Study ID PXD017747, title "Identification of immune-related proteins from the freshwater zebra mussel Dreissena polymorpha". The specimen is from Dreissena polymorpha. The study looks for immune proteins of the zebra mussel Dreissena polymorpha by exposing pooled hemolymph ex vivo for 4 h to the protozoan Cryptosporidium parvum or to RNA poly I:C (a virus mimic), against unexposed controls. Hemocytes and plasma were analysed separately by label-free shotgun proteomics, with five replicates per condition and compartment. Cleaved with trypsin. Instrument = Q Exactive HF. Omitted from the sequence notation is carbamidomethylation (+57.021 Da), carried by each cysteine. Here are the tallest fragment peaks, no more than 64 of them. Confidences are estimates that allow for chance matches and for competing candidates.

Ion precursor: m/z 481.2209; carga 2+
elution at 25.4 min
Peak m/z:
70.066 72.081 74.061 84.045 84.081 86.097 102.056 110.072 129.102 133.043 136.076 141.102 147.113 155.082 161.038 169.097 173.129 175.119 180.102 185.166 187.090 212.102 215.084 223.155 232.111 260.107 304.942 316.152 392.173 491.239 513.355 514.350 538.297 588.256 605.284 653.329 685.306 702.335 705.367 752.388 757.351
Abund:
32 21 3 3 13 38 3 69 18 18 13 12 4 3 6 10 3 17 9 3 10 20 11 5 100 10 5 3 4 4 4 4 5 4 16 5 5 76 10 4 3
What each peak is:
175.12 y1
392.17 y3
491.24 y4
605.28 y5
702.34 y6
260.11 b2
588.26 y5-NH3
685.31 y6-NH3
133.04 a1
232.11 a2
212.10 PN internal
70.07 imm(P)
72.08 imm(V)
Proposed sequence: CVPNVGCR (99%)
Modified residues: only the fixed ones
Elemental formula: C37H64N14O12S2
Precursor error: +0.3 ppm
Explained intensity: 54%
Backbone bonds with an ion: 5 of 7
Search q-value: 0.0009
Source protein: Chitin-binding type-2 domain-containing protein (DPMN_086255, A0A9D4BL03)
Observed mass: 960.427 Da